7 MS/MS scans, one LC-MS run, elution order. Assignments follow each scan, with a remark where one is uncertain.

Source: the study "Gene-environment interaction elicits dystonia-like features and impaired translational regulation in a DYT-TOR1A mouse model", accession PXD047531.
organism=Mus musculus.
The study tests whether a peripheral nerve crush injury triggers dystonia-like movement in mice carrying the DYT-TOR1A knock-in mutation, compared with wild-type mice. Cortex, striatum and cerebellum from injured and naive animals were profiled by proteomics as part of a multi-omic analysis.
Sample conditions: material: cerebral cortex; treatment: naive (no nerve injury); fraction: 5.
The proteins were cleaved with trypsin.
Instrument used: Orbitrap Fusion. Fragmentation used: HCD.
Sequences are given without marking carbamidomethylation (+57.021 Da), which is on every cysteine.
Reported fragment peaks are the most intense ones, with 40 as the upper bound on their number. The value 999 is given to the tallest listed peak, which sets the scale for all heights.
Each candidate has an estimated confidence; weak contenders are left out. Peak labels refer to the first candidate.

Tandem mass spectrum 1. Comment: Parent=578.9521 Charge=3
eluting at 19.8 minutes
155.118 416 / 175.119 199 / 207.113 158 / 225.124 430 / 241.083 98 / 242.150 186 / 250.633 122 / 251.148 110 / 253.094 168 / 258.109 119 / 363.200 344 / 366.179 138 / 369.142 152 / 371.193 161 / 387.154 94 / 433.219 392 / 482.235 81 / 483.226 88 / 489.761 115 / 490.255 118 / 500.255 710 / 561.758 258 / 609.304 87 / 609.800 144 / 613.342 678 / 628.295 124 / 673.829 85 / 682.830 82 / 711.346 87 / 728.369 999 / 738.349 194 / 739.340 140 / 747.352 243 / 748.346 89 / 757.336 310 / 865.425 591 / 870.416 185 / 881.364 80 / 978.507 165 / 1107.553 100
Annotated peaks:
175.119,y1
363.200,y3
500.255,y4
250.633,y4 2+
613.342,y5
728.369,y6
865.425,y7
433.219,y7 2+
978.507,y8
489.761,y8 2+
1107.553,y9
682.830,y11 2+
747.352,y12 2+
242.150,b2
371.193,b3
628.295,b5
757.336,b6
870.416,b7
561.758,b9 2+
483.226,y4-NH3
711.346,y6-NH3
609.800,y10-NH3 2+
673.829,y11-H2O 2+
738.349,y12-H2O 2+
225.124,b2-NH3
251.148,int(LH)
253.094,int(HD)
258.109,int(EQ)
366.179,int(LHD)
369.142,int(EEQ-H2O)
387.154,int(EEQ)
Proposed peptide: [+26.0157]-SKEEQELHDIHSTR, 85%

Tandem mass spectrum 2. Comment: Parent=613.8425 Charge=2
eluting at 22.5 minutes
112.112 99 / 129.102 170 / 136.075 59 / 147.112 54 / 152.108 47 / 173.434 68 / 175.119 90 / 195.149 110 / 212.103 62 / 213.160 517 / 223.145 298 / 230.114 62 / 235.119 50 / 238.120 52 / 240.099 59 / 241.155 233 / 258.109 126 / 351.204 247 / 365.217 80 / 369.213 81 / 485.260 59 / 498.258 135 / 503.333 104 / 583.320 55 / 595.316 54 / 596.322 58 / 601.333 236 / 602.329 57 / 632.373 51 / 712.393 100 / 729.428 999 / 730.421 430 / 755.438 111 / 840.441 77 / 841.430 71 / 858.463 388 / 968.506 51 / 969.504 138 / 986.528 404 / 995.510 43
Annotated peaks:
147.112,y1
503.333,y4
632.373,y5
729.428,y6
365.217,y6 2+
858.463,y7
986.528,y8
241.155,b2
369.213,b3
498.258,b4
595.316,b5
129.102,y1-H2O
712.393,y6-NH3
841.430,y7-NH3
968.506,y8-H2O
969.504,y8-NH3
485.260,y8-NH3 2+
223.145,b2-H2O
351.204,b3-H2O
112.112,a1
213.160,a2
212.103,int(TQ-H2O)
230.114,int(TQ)
240.099,int(QE-H2O)
258.109,int(QE)
583.320,int(PESIR)
Proposed peptide: [+26.0157]-LTQEPESIRK, 80%

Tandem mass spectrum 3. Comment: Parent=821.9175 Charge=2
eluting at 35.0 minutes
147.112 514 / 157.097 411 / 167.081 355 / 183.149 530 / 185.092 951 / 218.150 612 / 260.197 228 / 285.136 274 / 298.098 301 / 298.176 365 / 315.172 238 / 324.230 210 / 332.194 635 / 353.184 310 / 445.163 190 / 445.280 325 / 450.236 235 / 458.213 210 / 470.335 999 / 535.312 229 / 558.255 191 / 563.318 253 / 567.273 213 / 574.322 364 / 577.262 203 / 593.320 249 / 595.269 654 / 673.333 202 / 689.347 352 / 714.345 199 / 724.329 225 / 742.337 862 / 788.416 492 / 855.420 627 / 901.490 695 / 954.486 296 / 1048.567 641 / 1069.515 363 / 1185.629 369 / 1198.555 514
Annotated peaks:
147.112,y1
218.150,y2
332.194,y3
445.280,y4
574.322,y5
689.347,y6
788.416,y7
901.490,y8
1048.567,y9
1185.629,y10
593.320,y10 2+
673.333,y11 2+
185.092,b2
298.176,b3
458.213,b4
595.269,b5
742.337,b6
855.420,b7
954.486,b8
1069.515,b9
1198.555,b10
315.172,y3-NH3
167.081,b2-H2O
577.262,b5-H2O
724.329,b6-H2O
157.097,a2
567.273,a5
714.345,a6
285.136,int(HF)
298.098,int(CH)
445.163,int(CHF)
Proposed peptide: [+42.0106]-AALCHFIVDELNAK, 90%

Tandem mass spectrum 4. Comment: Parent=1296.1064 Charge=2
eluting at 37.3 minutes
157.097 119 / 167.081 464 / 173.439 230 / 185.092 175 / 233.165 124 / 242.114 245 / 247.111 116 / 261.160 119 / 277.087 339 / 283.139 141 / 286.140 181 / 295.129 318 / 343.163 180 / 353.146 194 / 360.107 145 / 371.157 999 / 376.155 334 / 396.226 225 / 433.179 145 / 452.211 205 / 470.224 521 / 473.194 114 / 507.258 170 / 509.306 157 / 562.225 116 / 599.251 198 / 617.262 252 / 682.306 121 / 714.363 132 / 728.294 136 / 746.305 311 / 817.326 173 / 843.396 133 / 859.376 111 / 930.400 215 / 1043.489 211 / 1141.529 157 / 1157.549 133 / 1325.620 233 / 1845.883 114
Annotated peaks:
295.129,y2
185.092,b2
242.114,b3
371.157,b4
470.224,b5
617.262,b6
746.305,b7
1141.529,b11
167.081,b2-H2O
353.146,b4-H2O
452.211,b5-H2O
599.251,b6-H2O
682.306,b7-CH4SO
728.294,b7-H2O
157.097,a2
343.163,a4
233.165,int(LF-CO)
247.111,int(VM[+15.9949])
261.160,int(LF)
277.087,int(M[+15.9949]E)
283.139,int(PAN)
286.140,int(GEV)
360.107,int(DED)
376.155,int(EVM[+15.9949])
396.226,int(PANL)
509.306,int(PANLL)
Proposed peptide: [+42.0106]-AAGEVM[+15.9949]EPANLLAEEKDEDLLFE, 40%

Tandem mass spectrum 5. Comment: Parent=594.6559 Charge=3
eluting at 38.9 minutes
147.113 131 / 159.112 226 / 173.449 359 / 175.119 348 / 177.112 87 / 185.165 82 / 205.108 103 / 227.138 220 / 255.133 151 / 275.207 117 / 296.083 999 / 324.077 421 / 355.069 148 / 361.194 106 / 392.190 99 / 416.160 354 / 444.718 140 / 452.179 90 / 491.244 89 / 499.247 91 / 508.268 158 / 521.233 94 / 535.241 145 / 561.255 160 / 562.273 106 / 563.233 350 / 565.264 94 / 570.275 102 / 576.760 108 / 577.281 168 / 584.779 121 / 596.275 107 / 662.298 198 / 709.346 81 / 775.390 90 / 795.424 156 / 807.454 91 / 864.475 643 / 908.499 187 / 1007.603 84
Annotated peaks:
147.113,y1
275.207,y2
795.424,y6
908.499,y7
416.160,b5
563.233,b6
662.298,b7
775.390,b8
Proposed peptide: [+26.0157]-GM[+15.9949]GGAFVLVLYDEIKK, 90%

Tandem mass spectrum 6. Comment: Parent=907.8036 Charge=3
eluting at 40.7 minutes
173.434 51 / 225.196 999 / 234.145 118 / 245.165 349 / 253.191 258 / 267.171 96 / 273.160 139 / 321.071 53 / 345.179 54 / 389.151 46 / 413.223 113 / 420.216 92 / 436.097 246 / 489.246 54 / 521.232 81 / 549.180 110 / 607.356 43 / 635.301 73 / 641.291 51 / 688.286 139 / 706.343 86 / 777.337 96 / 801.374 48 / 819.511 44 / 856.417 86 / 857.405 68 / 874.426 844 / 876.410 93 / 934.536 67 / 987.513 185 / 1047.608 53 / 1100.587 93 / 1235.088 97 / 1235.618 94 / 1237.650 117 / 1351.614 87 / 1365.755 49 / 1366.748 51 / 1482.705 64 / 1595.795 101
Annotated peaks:
234.145,y2
420.216,y4
635.301,y6
706.343,y7
874.426,y9
987.513,y10
1100.587,y11
1237.650,y12
1365.755,y13
1235.088,y22 2+
253.191,b2
413.223,b3
688.286,b5
801.374,b6
345.179,y3-H2O
856.417,y9-H2O
857.405,y9-NH3
1235.618,b22-H2O 2+
225.196,a2
321.071,int(CC)
389.151,int(CDI)
436.097,int(CCD)
549.180,int(ICCD)
1366.748,y13 M+1
Proposed peptide: [+26.0157]-LICCDILDVLDKHLIPAANTGESK, 90%

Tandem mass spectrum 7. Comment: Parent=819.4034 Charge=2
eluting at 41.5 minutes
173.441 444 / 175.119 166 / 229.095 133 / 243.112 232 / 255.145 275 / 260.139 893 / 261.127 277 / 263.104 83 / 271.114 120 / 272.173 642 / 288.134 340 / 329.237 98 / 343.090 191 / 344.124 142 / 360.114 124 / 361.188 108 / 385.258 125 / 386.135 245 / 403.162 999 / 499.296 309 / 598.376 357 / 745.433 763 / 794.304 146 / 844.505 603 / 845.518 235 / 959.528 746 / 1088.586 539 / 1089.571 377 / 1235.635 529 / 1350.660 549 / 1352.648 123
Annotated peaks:
175.119,y1
272.173,y2
385.258,y3
499.296,y4
598.376,y5
745.433,y6
844.505,y7
959.528,y8
1088.586,y9
1235.635,y10
1350.660,y11
288.134,b2
403.162,b3
794.304,b6
255.145,y2-NH3
386.135,b3-NH3
260.139,a2
263.104,int(FD)
361.188,int(FVN)
Proposed peptide: [+26.0157]-NFDFEDVFVNIPR, 75%